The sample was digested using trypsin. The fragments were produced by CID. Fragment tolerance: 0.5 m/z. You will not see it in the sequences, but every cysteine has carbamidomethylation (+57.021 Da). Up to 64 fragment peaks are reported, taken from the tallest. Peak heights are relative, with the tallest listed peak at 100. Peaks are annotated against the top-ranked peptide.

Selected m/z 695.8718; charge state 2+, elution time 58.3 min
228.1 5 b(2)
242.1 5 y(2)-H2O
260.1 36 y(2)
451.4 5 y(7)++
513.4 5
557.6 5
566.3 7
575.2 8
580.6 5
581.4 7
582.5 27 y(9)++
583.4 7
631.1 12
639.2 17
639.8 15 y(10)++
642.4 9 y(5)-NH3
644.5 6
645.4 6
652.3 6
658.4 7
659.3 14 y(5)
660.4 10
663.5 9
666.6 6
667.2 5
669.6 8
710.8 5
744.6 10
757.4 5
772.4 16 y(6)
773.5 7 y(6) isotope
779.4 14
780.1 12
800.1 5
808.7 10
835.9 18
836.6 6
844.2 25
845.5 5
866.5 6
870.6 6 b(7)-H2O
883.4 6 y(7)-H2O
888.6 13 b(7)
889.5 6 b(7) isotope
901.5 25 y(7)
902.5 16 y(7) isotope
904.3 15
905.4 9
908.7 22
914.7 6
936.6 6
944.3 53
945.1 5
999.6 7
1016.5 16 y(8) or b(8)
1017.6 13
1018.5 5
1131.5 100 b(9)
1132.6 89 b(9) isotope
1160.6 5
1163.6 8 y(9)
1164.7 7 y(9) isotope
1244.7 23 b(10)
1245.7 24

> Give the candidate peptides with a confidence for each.
LNFDELRQDLK - secure